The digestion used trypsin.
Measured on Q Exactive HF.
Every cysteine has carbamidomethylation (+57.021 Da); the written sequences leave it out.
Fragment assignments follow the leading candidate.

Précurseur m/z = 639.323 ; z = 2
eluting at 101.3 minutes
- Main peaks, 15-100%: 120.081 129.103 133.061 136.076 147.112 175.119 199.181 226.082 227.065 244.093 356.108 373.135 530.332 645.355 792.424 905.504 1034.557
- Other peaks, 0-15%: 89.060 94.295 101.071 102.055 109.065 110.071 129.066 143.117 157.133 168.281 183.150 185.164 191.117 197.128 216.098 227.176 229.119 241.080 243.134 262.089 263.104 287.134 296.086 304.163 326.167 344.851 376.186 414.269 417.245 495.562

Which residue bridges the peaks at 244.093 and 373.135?
The spacing of 129.042 matches glutamate (E), whose residue mass is 129.043.

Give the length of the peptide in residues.
The peptide is 10 residues long.

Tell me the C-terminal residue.
The residue is arginine (R).

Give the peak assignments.
175.119: y1 +R, 304.163: y2 +E, 417.245: y3 +I, 530.332: y4 +L, 645.355: y5 +D, 792.424: y6 +F, 905.504: y7 +I, 1034.557: y8 +E, 244.093: b2 +DQ, 373.135: b3 +E, 287.134: y2-NH3, 226.082: b2-H2O, 227.065: b2-NH3, 356.108: b3-NH3, 216.098: a2, 199.181: LI-CO internal, 227.176: LI internal, 229.119: DL internal, 243.134: EI internal, 263.104: FD internal, 376.186: IFD internal, 101.071: immonium Q, 102.055: immonium E, 120.081: immonium F

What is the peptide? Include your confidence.
DQEIFDLIER
Estimated probability: 99%

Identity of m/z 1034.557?
Ion y8 is the peak at m/z 1034.557: the last 8 residues (EIFDLIER), charge 1+.

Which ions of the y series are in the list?
y1, y2, y3, y4, y5, y6, y7 and y8.

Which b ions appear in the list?
b2 and b3.